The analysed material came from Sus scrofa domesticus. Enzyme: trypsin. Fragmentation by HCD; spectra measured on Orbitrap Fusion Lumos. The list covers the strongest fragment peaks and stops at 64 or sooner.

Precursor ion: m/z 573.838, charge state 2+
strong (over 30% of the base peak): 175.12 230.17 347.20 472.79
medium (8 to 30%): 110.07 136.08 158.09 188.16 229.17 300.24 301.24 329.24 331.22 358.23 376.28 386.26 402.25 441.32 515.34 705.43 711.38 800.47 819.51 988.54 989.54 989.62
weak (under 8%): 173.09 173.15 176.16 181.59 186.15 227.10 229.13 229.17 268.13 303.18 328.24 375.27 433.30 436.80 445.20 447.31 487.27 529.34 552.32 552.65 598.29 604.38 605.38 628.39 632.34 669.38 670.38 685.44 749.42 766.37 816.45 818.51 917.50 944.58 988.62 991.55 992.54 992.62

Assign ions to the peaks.
175.12: y1 | 347.20: y3 | 632.34: y6 | 816.45: y8 | 331.22: b1 | 402.25: b2 | 515.34: b3 | 685.44: b5 | 800.47: b6 | 158.09: y1-NH3 | 229.13: y2-NH3 | 445.20: y4-NH3 | 230.17: cleaved tag

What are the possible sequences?
  [TMT6plex]-TALGIDTAR	99%

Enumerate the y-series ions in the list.
y1, y3, y6 and y8.

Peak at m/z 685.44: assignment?
Ion: b5. m/z: 685.44. Corresponds to the first 5 residues (TALGI), charge 1+.

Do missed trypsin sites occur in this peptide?
No, none.

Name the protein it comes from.
Integrin alpha-1 (A0A4X1SPJ7), residues 287 to 295 (shared; other genes: 49).